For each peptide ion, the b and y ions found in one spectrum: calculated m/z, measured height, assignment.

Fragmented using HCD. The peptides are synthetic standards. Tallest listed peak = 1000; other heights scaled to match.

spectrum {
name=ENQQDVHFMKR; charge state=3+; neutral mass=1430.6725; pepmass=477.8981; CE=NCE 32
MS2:
(175.119, 569) y1
(244.093, 142) b2
(291.165, 112) y4++
(303.214, 141) y2
(359.694, 1000) y5++
(372.151, 42) b3
(409.229, 654) y6++
(434.254, 384) y3
(466.742, 608) y7++
(530.771, 216) y8++
(581.323, 938) y4
(594.801, 91) y9++
(629.288, 20) b10++
(651.822, 82) y10++
(718.382, 452) y5
(817.450, 119) y6
(932.477, 142) y7
}

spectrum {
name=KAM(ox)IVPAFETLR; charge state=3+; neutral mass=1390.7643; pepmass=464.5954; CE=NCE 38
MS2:
(174.091, 50) b3++
(175.119, 699) y1
(200.139, 39) b2
(280.167, 86) b5++
(288.203, 211) y2
(347.175, 368) b3
(389.251, 834) y3
(417.229, 77) y7++
(460.259, 783) b4
(518.293, 946) y4
(559.327, 921) b5
(665.362, 1000) y5
(727.417, 231) b7
(736.399, 659) y6
(833.452, 803) y7
(874.486, 30) b8
}

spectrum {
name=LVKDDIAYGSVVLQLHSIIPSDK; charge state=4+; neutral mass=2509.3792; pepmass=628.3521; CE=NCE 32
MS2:
(147.113, 192) y1
(213.160, 127) b2
(262.140, 127) y2
(342.700, 20) b6++
(349.172, 45) y3
(378.219, 27) b7++
(446.225, 1000) y4
(448.745, 54) y8++
(456.282, 48) b4
(459.750, 23) b8++
(488.261, 36) b9++
(505.287, 33) y9++
(531.777, 21) b10++
(559.309, 143) y5
(569.317, 155) y10++
(571.309, 174) b5
(585.993, 24) y16+++
(625.859, 346) y11++
(651.367, 34) b18+++
(672.393, 39) y6
(675.393, 528) y12++
(684.393, 243) b6
(687.387, 22) b13++
(724.927, 154) y13++
(755.430, 377) b7
(759.425, 194) y7
(768.443, 156) y14++
(796.954, 343) y15++
(878.486, 112) y16++
(896.484, 189) y8
(918.493, 49) b8
(1009.568, 106) y9
(1062.547, 43) b10
(1137.626, 91) y10
(1250.710, 75) y11
}

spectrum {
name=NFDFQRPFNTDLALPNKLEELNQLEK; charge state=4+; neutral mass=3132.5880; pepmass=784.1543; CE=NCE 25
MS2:
(147.113, 55) y1
(262.119, 531) b2
(276.155, 40) y2
(377.146, 197) b3
(389.239, 32) y3
(404.690, 15) b6++
(485.600, 32) y12+++
(517.298, 21) y4
(526.751, 16) b8++
(583.773, 38) b9++
(622.348, 18) y10++
(631.341, 46) y5
(634.296, 40) b10++
(652.273, 26) b5
(679.370, 24) y11++
(691.810, 110) b11++
(711.369, 33) b18+++
(727.896, 646) y12++
(744.425, 38) y6
(748.352, 61) b12++
(808.374, 51) b6
(819.957, 288) y14++
(828.115, 163) y21+++
(840.412, 28) b14++
(870.801, 158) y22+++
(873.468, 60) y7
(876.499, 170) y15++
(905.426, 22) b7
(919.824, 323) y23+++
(934.012, 109) y16++
(953.487, 57) b24+++
(958.166, 1000) y24+++
(984.536, 81) y17++
(1002.510, 68) y8
(1007.189, 31) y25+++
(1041.557, 23) y18++
(1115.594, 69) y9
(1163.618, 29) y20++
(1382.612, 20) b11
(1454.785, 56) y12
}

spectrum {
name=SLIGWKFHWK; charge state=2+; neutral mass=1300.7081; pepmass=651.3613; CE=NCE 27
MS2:
(147.113, 268) y1
(201.123, 680) b2
(314.207, 94) b3
(333.192, 504) y2
(371.229, 129) b4
(470.251, 171) y3
(485.269, 86) b8++
(494.761, 281) y7++
(551.303, 855) y8++
(578.309, 125) b9++
(607.845, 88) y9++
(617.319, 249) y4
(745.414, 290) y5
(931.494, 168) y6
(969.531, 510) b8
(988.515, 1000) y7
(1101.599, 400) y8
(1155.610, 133) b9
}